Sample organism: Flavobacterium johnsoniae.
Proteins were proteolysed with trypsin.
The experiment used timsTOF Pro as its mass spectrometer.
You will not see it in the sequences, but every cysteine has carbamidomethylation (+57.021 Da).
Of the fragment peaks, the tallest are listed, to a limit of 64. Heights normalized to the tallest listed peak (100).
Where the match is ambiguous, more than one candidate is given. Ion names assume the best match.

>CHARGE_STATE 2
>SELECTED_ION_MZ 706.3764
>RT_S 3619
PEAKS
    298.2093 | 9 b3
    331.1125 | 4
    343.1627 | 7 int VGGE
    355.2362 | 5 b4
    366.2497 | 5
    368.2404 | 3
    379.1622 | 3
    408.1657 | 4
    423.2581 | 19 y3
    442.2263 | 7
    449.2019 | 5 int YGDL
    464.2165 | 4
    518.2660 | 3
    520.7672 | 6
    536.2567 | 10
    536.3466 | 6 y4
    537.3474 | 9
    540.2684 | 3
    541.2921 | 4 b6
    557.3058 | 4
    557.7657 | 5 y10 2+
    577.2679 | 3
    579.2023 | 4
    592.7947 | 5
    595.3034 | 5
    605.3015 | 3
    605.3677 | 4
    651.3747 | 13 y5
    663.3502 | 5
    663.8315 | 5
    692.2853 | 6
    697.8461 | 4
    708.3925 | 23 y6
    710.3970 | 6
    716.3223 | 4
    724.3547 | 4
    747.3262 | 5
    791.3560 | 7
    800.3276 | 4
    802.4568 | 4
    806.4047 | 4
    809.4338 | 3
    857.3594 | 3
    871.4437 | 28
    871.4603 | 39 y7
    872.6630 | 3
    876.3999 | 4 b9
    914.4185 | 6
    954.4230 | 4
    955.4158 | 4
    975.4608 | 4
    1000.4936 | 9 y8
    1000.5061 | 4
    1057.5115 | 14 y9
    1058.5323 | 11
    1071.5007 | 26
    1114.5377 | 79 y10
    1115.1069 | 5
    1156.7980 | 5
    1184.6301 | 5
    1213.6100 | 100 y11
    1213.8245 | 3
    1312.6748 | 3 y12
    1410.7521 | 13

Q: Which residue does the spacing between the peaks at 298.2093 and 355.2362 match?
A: The match is glycine (G): gap 57.0269, residue mass 57.0215.

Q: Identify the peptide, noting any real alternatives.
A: VVVGGEYGDLYIK, probability 0.99

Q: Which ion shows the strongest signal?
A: The peak at m/z 1213.6100 comes from y11, that is, the last 11 residues (VGGEYGDLYIK), charge 1+.

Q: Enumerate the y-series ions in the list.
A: y3, y4, y5, y6, y7, y8, y9, y10, y11 and y12.

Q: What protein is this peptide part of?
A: SusC-like TonB-dependent receptor (Fjoh_2043, A5FI95), residues 807 to 819.